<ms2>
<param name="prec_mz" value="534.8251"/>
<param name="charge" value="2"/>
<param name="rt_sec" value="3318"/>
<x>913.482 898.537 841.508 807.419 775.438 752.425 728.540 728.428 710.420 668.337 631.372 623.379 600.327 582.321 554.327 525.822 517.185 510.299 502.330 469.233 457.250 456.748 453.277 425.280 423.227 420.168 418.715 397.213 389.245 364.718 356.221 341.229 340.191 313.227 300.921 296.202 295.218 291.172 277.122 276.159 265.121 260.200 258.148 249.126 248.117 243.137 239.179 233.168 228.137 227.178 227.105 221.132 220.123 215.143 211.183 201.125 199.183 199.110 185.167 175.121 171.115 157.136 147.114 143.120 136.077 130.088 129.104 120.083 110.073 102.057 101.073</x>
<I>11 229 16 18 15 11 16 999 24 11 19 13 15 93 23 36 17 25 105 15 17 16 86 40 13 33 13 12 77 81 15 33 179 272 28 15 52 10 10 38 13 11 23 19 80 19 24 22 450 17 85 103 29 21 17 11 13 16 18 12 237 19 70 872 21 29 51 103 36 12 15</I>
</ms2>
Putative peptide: GIGIPELLEK
Reliability: 99%
Error: +12.1 ppm; Matched intensity: 75%; Measured neutral mass: 1067.636 Da; Order not fixed by the main ion series: G1-I2
Matched peaks:
- 102.06: Imm-E
- 129.10: y1-H2O+
- 130.09: y1-NH3+
- 143.12: a2+
- 147.11: y1+
- 171.12: b2+
- 199.11: PE-CO internal
- 199.18: LL-CO internal
- 215.14: EL-CO internal
- 227.11: PE internal
- 227.18: LL internal
- 228.14: b3+
- 243.14: EL internal
- 258.15: y2-H2O+
- 276.16: y2+
- 340.19: IPE internal
- 356.22: ELL internal
- 364.72: y6++
- 389.25: y3+
- 397.21: GIPE internal
- 453.28: IPEL internal
- 502.33: y4+
- 525.82: precursor-H2O++
- 582.32: PELLE internal
- 631.37: y5+
- 710.42: y6-H2O+
- 728.43: y6+
- 841.51: y7+
- 898.54: y8+

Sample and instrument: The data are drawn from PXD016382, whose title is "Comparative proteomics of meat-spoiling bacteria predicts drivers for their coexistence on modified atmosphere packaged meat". Sample details: material: bacterial cells; medium: meat simulation medium; time: exponential growth phase. Digestion: trypsin. Which instrument and fragmentation? Q Exactive HF-X and HCD.